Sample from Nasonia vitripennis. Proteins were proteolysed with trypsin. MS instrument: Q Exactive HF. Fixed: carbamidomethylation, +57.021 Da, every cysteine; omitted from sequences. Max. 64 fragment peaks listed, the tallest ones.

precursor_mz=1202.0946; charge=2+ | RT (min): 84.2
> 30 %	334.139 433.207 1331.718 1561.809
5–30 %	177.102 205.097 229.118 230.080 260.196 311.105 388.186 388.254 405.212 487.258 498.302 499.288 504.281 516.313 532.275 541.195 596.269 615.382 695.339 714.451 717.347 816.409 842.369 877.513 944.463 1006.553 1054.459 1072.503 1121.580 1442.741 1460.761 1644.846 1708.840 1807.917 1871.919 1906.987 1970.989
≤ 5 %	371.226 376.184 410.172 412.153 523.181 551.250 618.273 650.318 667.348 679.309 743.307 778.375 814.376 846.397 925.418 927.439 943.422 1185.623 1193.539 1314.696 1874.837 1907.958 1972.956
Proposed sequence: GFEVVYM[Oxidation]TEPIDEYVVQQLK - very strong
Modifications: oxidation on M7
Formula: C110H167N23O35S
Calculated monoisotopic mass: 2402.1716 Da
Error: +1.3 ppm
Matched intensity: 88%
Bond coverage: 16 of 19
Protein: Heat shock protein 83 (A0A7M7J988)
Residues: 505-524
Observed mass: 2402.175 Da
Stretches of unproven order: G1-F2, P10-I11, L19-K20
Peak assignments: 260.196 = y2; 388.254 = y3; 516.313 = y4; 615.382 = y5; 714.451 = y6; 877.513 = y7; 1006.553 = y8; 1121.580 = y9; 1331.718 = y11; 1460.761 = y12; 1561.809 = y13; 1708.840 = y14; 1871.919 = y15; 1970.989 = y16; 205.097 = b2; 334.139 = b3; 433.207 = b4; 532.275 = b5; 695.339 = b6; 842.369 = b7; 943.422 = b8; 371.226 = y3-NH3; 498.302 = y4-H2O; 499.288 = y4-NH3; 1314.696 = y11-NH3; 1442.741 = y12-H2O; 1644.846 = y14-CH4SO; 1807.917 = y15-CH4SO; 1906.987 = y16-CH4SO; 778.375 = b7-CH4SO; 925.418 = b8-H2O; 1054.459 = b9-H2O; 177.102 = a2; 405.212 = a4; 504.281 = a5; 667.348 = a6; 814.376 = a7; 229.118 = int(EV); 311.105 = int(YM[Oxidation]); 376.184 = int(FEV); 410.172 = int(VYM[Oxidation]); 412.153 = int(YM[Oxidation]T); 541.195 = int(YM[Oxidation]TE); 618.273 = int(PIDEY); 717.347 = int(PIDEYV)